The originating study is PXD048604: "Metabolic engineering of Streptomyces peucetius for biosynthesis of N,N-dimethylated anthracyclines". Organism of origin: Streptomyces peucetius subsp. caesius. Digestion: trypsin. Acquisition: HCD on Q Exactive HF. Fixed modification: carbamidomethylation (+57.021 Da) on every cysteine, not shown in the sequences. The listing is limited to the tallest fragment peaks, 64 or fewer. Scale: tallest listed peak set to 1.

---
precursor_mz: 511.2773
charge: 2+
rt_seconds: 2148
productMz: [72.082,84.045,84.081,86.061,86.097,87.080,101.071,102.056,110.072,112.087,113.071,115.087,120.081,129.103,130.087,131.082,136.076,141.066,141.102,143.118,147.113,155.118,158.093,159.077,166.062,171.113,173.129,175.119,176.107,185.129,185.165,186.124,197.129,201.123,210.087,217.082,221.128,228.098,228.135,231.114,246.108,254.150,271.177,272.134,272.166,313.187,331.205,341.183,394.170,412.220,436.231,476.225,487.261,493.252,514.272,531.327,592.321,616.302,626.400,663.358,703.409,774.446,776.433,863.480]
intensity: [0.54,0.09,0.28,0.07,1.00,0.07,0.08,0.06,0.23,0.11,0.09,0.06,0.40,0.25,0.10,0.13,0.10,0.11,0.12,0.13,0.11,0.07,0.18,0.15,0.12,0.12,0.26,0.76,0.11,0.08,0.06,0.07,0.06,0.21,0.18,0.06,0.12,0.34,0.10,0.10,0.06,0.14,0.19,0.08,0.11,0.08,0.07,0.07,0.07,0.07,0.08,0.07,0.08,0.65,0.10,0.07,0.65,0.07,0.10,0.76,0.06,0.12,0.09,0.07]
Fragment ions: 72.082 -> immonium V, 86.097 -> immonium L/I, 112.087 -> immonium R-NH3, 120.081 -> immonium F, 131.082 -> a2, 141.066 -> b2-H2O, 143.118 -> AV-CO internal, 158.093 -> y1-NH3, 159.077 -> b2, 171.113 -> AV internal, 173.129 -> SL-CO internal, 175.119 -> y1, 185.129 -> LA internal, 201.123 -> SL internal, 228.098 -> b3-H2O, 228.135 -> AVG internal, 246.108 -> b3, 272.134 -> y2-NH3, 341.183 -> b4-H2O, 412.220 -> b5-H2O, 436.231 -> y3, 476.225 -> y4-NH3, 493.252 -> y4, 592.321 -> y5, 663.358 -> y6, 863.480 -> y8
Putative peptide: GTSLAVGFNR [firm, 99%]
Modifications: none
Chemical formula: C44H72N14O14
Explained intensity: 64%
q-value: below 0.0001
From protein: Gfo/Idh/MocA family oxidoreductase (OGH68_05350, A0ABY6I4L9)
Species: Streptomyces peucetius
Order not shown by the fragments: G1-T2, F8-N9